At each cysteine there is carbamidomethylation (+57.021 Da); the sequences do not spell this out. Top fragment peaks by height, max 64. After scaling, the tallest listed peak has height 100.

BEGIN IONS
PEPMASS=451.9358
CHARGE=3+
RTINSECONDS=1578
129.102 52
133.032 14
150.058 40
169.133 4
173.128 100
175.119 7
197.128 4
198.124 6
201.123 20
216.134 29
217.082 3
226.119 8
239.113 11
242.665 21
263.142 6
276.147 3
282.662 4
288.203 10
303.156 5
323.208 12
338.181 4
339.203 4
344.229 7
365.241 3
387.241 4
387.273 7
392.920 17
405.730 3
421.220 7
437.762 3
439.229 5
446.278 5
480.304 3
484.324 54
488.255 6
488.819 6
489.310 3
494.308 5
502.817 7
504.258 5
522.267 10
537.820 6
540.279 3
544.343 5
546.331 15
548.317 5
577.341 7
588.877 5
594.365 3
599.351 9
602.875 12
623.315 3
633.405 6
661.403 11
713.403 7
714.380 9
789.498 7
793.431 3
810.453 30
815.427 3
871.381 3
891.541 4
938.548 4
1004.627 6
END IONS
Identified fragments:
150.058: y1 +M
263.142: y2 +L
488.255: y4 +PQ
713.403: y6 +PK
810.453: y7 +P
405.730: y7++
938.548: y8 +K
577.341: y10++ +SK
201.123: b2 +SL
544.343: b5 +SKK
546.331: b10++
602.875: b11++ +L
793.431: y7-NH3
537.820: b10-NH3++
594.365: b11-NH3++
173.128: a2
323.208: internal-KPP
339.203: internal-PQL
344.229: internal-SKK
548.317: internal-PPKPQ
661.403: internal-PPKPQL
Rank 1: SLSKKPPKPQLM (confidence 99%)
Mods: none; Molecular formula: C61H108N16O16S; Precursor mass error: +0.4 ppm; Backbone bonds with an ion: 7 of 11; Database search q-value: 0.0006; Species: Homo sapiens; Neutral mass: 1352.786 Da; Stretches of unproven order: S1-L2, S3-K4, P7-K8, P9-Q10

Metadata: The origin of the sample is Homo sapiens. Conditions of this sample: strain: HEK 293T; extract: chymotrypsin digest. Digest: chymotrypsin. Instrument = Q Exactive; fragmentation = HCD.